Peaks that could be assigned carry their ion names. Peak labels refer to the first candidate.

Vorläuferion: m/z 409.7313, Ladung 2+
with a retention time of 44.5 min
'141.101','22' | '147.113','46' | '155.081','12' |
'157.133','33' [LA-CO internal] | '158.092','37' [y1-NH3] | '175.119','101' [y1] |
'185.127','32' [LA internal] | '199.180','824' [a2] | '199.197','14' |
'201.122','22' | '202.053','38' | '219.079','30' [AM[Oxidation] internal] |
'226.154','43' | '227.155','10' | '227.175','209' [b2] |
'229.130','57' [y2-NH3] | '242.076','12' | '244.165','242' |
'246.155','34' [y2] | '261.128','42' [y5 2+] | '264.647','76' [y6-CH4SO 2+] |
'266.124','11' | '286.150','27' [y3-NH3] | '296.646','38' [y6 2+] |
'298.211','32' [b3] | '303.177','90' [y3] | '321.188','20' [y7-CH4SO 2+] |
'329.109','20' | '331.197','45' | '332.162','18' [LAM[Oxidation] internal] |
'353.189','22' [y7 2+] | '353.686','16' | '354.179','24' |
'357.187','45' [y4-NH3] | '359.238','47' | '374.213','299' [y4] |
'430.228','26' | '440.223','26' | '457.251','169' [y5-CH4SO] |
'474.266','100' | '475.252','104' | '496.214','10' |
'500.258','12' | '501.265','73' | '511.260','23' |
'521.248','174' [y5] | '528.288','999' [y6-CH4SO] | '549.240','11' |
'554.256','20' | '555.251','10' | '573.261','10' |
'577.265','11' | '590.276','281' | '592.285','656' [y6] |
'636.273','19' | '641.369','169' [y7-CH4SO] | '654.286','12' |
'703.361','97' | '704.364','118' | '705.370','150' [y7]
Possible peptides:
* LLAM[Oxidation]AGAR [0.99]
Modifications: oxidation on M4
Molecular formula: C34H63N11O10S
Precursor error: +0.0 ppm
Bonds covered: 7 of 7
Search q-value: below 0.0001
Protein: Iron-containing redox enzyme family protein (B9G79_06940, A0A1Z3N7A0)
Protein positions: 50-57
Residues whose order the peaks leave open: none
Probably mixed in: LLDGSSPK (2+), giving y1 147.113, y2 244.165, y3 331.197, y5 475.252, y6 590.276, y7 703.361

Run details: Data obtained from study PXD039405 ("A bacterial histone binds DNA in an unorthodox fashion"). Digestion enzyme: trypsin. MS/MS fragmentation: HCD.